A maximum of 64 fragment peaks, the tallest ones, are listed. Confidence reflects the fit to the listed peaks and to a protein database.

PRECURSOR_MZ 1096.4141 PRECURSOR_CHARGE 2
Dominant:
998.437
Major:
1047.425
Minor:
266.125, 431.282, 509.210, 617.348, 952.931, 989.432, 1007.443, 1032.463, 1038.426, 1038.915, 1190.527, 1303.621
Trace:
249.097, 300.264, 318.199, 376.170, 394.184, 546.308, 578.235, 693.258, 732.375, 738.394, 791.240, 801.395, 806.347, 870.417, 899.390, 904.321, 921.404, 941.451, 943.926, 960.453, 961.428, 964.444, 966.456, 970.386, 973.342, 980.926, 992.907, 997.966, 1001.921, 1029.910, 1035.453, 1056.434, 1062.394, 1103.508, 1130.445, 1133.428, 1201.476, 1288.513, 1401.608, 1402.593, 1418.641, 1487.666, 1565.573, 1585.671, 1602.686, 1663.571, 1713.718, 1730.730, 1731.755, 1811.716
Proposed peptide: HQQDS[Phospho]DLSAAC[Carbamidomethyl]S[Phospho]DADLHR[Label:13C(6)] (99%)
Mods: phosphorylation on S5, carbamidomethylation on C11, phosphorylation on S12 and a heavy SILAC label on R18
Calculated monoisotopic mass: 2190.8134 Da
Bond coverage: 13 of 17
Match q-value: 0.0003
Source protein: Ubiquitin carboxyl-terminal hydrolase 42 (USP42, Q9H9J4)
Location: 1215-1232
Residues the ladder does not order: H1-Q2, S5-D6, C11-S12, H17-R18
Annotated peaks:
- b_2-NH3+, 249.097
- b_2+, 266.125
- y_2+, 318.199
- b_3-H2O+, 376.170
- b_3+, 394.184
- y_3+, 431.282
- b_4+, 509.210
- y_4+, 546.308
- b_5-H3PO4+, 578.235
- y_5+, 617.348
- b_6-H3PO4+, 693.258
- y_6+, 732.375
- b_6+, 791.240
- y_7-H3PO4+, 801.395
- b_7-H3PO4+, 806.347
- b_7+, 904.321
- y_8-H3PO4+, 961.428
- b_8-H2O+, 973.342
- y_9-H3PO4+, 1032.463
- b_10-H3PO4+, 1035.453
- prec-H3PO4++, 1047.425
- b_9+, 1062.394
- y_10-H3PO4+, 1103.508
- y_9+, 1130.445
- b_10+, 1133.428
- y_11-H3PO4+, 1190.527
- y_10+, 1201.476
- y_11+, 1288.513
- y_12-H3PO4+, 1303.621
- y_12+, 1401.608
- y_13-H3PO4+, 1418.641
- b_15-H3PO4+, 1663.571

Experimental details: The sample derives from Homo sapiens. Recorded for this sample: strain: Jurkat (CD22BBz CAR clone) co-incubated with NALM6; material: cells; time: 15 min co-incubation; extract: phosphopeptides (TiO2 and Fe-NTA enrichment); fraction: high pH fraction 5. The proteins underwent trypsin digestion. Peptides were fragmented with HCD and the spectra were recorded on Q Exactive HF-X.